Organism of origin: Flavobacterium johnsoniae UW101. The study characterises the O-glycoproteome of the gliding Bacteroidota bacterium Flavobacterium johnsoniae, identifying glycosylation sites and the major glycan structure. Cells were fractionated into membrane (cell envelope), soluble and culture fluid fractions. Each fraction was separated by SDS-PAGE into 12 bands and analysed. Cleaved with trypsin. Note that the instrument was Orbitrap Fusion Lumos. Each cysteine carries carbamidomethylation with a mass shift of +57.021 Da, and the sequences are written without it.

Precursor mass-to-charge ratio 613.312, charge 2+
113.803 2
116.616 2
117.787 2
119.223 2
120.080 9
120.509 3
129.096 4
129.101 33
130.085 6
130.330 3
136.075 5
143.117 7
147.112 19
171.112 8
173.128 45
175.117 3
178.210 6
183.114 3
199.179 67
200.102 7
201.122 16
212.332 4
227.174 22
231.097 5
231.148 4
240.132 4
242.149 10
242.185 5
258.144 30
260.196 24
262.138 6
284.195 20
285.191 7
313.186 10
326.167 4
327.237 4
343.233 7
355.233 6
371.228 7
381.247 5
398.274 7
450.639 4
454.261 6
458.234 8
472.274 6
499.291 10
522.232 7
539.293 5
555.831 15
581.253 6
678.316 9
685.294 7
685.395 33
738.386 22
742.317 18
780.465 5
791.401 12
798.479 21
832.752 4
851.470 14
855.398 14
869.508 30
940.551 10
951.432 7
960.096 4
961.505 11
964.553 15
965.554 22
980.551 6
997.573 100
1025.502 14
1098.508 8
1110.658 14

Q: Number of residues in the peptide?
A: Residue count: 12.

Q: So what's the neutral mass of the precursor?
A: 1224.609 Da = 2 × (m/z − 1.00728).

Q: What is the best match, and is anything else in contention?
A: TVGIIGYGNM[+15.9949]GK
How sure: 0.99
Other contenders: none found

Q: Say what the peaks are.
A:
- y1, 147.112
- y5, 522.232
- y6, 685.294
- y7, 742.317
- y8, 855.398
- y10, 1025.502
- b2, 201.122
- b3, 258.144
- b4, 371.228
- y1-H2O, 129.101
- y1-NH3, 130.085
- y5-CH4SO, 458.234
- y7-CH4SO, 678.316
- y8-CH4SO, 791.401
- y10-CH4SO, 961.505
- b2-H2O, 183.114
- b3-H2O, 240.132
- a2, 173.128
- a4, 343.233
- imm(Y), 136.075
Probably mixed in: ILGAAIGRPDLK (2+), giving b2 227.174, y2 260.196, b3 284.195, b4 355.233, y4 472.274, y6 685.395, y7 798.479, y9 940.551, b10 964.553, y10 997.573, y11 1110.658